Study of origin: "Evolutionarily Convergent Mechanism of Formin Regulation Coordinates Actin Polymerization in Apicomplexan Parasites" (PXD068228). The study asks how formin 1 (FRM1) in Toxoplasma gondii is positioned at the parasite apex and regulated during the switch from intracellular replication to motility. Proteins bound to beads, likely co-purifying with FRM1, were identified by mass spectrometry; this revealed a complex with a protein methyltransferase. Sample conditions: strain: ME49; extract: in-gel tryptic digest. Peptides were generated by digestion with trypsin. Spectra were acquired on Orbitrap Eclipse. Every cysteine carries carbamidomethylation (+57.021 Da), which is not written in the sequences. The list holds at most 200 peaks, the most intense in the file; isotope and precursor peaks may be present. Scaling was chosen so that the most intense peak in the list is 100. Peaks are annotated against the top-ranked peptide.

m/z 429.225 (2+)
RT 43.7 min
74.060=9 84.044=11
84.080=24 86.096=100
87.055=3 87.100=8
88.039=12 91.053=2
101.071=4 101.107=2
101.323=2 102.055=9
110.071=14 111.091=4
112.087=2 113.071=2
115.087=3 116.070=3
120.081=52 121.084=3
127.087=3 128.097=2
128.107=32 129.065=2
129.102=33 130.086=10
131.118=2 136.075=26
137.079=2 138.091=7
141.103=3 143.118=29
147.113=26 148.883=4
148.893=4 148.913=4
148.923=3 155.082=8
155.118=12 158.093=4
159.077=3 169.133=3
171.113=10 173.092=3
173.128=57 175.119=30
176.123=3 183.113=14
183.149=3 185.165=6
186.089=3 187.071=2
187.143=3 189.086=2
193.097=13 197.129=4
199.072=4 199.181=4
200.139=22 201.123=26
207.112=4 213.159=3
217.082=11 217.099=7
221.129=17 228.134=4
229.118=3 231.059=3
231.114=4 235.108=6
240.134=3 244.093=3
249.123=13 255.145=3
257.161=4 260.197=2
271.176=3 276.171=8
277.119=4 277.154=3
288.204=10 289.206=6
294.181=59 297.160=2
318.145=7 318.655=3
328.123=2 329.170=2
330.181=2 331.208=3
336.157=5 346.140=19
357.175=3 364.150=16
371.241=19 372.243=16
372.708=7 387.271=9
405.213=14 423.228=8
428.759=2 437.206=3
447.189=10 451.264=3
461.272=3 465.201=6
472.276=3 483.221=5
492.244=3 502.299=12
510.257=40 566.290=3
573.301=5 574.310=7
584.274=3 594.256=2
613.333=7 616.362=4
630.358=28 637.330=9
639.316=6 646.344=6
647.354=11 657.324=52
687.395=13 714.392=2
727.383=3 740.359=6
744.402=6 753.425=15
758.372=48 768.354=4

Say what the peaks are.
147.113 (y1); 294.181 (y2); 423.228 (y3); 510.257 (y4); 657.324 (y5); 758.372 (y6); 201.123 (b2); 129.102 (y1-H2O); 130.086 (y1-NH3); 276.171 (y2-H2O); 277.154 (y2-NH3); 405.213 (y3-H2O); 492.244 (y4-H2O); 639.316 (y5-H2O); 740.359 (y6-H2O); 183.113 (b2-H2O); 330.181 (b3-H2O); 173.128 (a2); 318.145 (int. TFS-H2O); 336.157 (int. TFS); 346.140 (int. FSE-H2O); 364.150 (int. FSE); 465.201 (int. TFSE); 74.060 (immonium T); 84.044 (immonium E-H2O); 84.080 (immonium K-NH3); 101.107 (immonium K); 102.055 (immonium E); 120.081 (immonium F); 121.084 (immonium F+i)

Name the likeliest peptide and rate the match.
VTFSEFK [high]

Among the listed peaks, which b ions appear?
b2.

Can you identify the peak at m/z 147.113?
The ion y1 gives the peak at m/z 147.113; it corresponds to the last residue (K), charge 1+.

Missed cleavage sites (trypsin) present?
There are none.